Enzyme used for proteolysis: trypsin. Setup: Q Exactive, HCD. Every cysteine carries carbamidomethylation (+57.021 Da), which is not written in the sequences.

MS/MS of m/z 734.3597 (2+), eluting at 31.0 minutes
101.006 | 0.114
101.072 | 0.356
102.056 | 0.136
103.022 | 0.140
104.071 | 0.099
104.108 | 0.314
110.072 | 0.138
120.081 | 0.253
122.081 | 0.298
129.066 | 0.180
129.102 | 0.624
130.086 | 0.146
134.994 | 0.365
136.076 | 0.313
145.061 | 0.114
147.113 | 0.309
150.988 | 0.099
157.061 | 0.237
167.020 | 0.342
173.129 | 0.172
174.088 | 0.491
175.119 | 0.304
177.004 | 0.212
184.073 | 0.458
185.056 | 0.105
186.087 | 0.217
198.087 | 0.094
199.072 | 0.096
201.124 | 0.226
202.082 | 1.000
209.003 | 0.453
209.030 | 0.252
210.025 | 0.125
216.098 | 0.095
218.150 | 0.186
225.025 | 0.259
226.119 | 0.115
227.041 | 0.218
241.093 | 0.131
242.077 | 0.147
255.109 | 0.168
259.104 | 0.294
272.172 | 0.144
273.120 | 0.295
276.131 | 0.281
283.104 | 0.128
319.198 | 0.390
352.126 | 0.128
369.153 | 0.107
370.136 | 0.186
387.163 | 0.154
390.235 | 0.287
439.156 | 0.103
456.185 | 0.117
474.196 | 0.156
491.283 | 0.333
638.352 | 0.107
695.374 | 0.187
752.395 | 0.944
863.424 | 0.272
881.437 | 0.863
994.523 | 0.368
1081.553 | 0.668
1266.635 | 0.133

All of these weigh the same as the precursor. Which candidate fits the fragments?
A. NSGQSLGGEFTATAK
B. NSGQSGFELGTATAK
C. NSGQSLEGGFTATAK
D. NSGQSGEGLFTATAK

Answer: C, NSGQSLEGGFTATAK.

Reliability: 99%
Identified fragments:
147.113 y1 +K
218.150 y2 +A
319.198 y3 +T
390.235 y4 +A
491.283 y5 +T
638.352 y6 +F
695.374 y7 +G
752.395 y8 +G
881.437 y9 +E
994.523 y10 +L
1081.553 y11 +S
1266.635 y13 +GQ
202.082 b2 +NS
259.104 b3 +G
387.163 b4 +Q
474.196 b5 +S
129.102 y1-18
130.086 y1-17
201.124 y2-17
863.424 y9-18
184.073 b2-18
185.056 b2-17
241.093 b3-18
242.077 b3-17
369.153 b4-18
370.136 b4-17
456.185 b5-18
174.088 a2
145.061 int(SG)
186.087 int(GQ)
198.087 int(QS-18)
216.098 int(QS)
255.109 int(SGQ-18)
273.120 int(SGQ)
101.072 immonium Q
102.056 immonium E
120.081 immonium F